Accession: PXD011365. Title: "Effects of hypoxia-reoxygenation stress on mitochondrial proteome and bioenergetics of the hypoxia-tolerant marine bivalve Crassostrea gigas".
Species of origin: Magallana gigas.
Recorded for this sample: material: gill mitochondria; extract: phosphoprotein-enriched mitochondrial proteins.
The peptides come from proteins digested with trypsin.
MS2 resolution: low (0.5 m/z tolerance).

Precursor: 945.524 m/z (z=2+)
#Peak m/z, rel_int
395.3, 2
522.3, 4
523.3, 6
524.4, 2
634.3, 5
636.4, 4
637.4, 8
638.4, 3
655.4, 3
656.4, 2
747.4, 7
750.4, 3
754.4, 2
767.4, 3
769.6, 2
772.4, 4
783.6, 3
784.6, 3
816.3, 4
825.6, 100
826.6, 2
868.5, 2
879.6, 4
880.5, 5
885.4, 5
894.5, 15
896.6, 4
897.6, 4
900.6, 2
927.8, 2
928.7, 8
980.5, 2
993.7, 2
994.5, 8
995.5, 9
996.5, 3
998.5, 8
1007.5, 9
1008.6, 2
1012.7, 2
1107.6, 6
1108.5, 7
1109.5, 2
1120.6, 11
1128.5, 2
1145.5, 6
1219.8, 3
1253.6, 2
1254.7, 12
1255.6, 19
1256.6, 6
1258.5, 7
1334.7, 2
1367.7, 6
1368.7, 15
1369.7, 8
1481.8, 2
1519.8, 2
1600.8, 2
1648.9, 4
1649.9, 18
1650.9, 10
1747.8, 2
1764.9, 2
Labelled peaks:
| m/z | ion |
|---|---|
| 522.3 | y4 |
| 637.4 | y5 +D |
| 750.4 | y6 +I |
| 1107.6 | y9 +IDE |
| 1254.7 | y10 +F |
| 1367.7 | y11 +I |
| 1648.9 | y14 +PAI |
| 523.3 | b5 |
| 636.4 | b6 +I |
| 783.6 | b7 +F |
| 896.6 | b8 +I |
| 1368.7 | b12 |
| 767.4 | y13-18^2 |
| 993.7 | b9-18 |
| 524.4 | b5 13C |
| 638.4 | y5 13C |
| 1369.7 | b12 13C |
Top hit: LQPAIIFIDEIDSFLR
Conf.: high
Could also be: none
Formula: C89H140N20O25
Theoretical neutral mass: 1889.0299 Da
Matched intensity: 22%
Bond coverage: 8 of 15
Observed mass: 1889.033 Da